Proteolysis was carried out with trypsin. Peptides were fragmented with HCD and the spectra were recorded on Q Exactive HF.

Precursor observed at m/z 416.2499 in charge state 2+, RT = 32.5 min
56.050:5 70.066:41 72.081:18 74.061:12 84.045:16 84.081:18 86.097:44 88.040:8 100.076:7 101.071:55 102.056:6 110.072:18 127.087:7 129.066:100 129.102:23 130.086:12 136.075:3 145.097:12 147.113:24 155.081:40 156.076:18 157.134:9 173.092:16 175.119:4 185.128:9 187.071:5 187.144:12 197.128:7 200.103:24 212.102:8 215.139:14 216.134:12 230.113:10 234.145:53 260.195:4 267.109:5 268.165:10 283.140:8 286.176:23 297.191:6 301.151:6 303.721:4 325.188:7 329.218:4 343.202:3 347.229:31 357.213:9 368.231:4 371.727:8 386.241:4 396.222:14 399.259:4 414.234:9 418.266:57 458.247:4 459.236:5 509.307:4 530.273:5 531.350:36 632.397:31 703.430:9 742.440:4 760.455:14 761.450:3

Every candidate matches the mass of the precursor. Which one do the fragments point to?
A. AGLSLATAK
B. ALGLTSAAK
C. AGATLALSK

Answer: C

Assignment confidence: 99%
Identified fragments:
129.066	b_2+
418.266	y_4+
101.071	a_2+
234.145	y_2+
86.097	immonium L/I
155.081	AT-H2O internal
531.350	y_5+
347.229	y_3+
632.397	y_6+
147.113	y_1+
200.103	b_3+
286.176	ATL internal
129.102	y_1-H2O+
84.081	immonium K-NH3
173.092	AT internal
760.455	y_8+
396.222	b_5-H2O+
215.139	TL internal
187.144	TL-CO internal
216.134	y_2-H2O+
145.097	AT-CO internal
74.061	immonium T
130.086	y_1-NH3+
268.165	ATL-H2O internal
230.113	GAT internal
357.213	ATLA internal
414.234	b_5+
703.430	y_7+
157.134	LA-CO internal
185.128	LA internal
283.140	b_4-H2O+
212.102	GAT-H2O internal
371.727	y_8-H2O++
197.128	TL-H2O internal
301.151	b_4+
329.218	y_3-H2O+
386.241	a_5+
742.440	y_8-H2O+
399.259	TLAL internal